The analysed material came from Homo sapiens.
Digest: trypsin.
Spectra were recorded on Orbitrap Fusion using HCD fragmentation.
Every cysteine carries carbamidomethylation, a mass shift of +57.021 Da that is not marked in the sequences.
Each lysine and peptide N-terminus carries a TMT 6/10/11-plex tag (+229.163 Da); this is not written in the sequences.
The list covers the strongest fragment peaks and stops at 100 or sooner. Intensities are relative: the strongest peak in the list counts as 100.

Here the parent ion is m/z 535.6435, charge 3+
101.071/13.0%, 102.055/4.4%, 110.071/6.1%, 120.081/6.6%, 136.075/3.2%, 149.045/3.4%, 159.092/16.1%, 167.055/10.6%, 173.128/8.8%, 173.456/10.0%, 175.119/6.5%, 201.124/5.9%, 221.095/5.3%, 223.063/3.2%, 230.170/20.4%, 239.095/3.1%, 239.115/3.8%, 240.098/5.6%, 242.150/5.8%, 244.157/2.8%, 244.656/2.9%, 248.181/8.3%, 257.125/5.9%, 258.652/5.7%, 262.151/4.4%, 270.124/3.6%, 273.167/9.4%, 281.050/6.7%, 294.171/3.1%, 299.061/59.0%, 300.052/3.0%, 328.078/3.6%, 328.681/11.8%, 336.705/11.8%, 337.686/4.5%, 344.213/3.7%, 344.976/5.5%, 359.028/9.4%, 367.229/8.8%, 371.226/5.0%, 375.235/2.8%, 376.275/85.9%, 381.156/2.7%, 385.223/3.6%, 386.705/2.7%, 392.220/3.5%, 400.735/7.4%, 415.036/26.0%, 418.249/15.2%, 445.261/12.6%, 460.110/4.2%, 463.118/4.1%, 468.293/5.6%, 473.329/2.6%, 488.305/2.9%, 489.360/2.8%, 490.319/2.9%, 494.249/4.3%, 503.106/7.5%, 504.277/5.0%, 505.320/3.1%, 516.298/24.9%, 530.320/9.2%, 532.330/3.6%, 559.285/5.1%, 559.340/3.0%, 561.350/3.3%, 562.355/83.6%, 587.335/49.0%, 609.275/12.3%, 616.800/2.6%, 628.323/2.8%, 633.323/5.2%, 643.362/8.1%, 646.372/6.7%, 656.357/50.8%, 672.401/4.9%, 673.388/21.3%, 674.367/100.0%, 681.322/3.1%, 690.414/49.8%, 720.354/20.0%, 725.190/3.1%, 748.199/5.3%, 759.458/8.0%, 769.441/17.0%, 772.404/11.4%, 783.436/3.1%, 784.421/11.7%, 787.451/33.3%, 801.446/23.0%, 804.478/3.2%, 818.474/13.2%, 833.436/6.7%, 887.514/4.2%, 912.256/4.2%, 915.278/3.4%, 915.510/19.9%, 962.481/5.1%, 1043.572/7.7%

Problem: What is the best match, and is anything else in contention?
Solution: NTAASLQQWK - very strong, 99%

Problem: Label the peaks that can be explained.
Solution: 101.071 -> immonium Q | 159.092 -> immonium W | 173.128 -> int(SL-CO) | 201.124 -> int(SL) | 230.170 -> tag ion | 242.150 -> int(LQ) | 257.125 -> int(QQ) | 273.167 -> y2-NH3^2 | 344.213 -> b1 | 376.275 -> y1 | 445.261 -> b2 | 488.305 -> a3 | 516.298 -> b3 | 559.340 -> a4 | 562.355 -> y2 | 587.335 -> b4 | 646.372 -> a5 | 656.357 -> b5-H2O | 672.401 -> y3-H2O | 673.388 -> y3-NH3 | 674.367 -> b5 | 690.414 -> y3 | 759.458 -> a6 | 769.441 -> b6-H2O | 787.451 -> b6 | 801.446 -> y4-NH3 | 818.474 -> y4 | 887.514 -> a7 | 915.510 -> b7 | 1043.572 -> b8
Probably mixed in: TSPQELSEELSR, 3+, precursor 535.62. Ions: 175.119 -> y1 | 262.151 -> y2 | 375.235 -> y3 | 418.249 -> b2 | 504.277 -> y4 | 633.323 -> y5 | 643.362 -> b4 | 720.354 -> y6 | 772.404 -> b5 | 833.436 -> y7 | 962.481 -> y8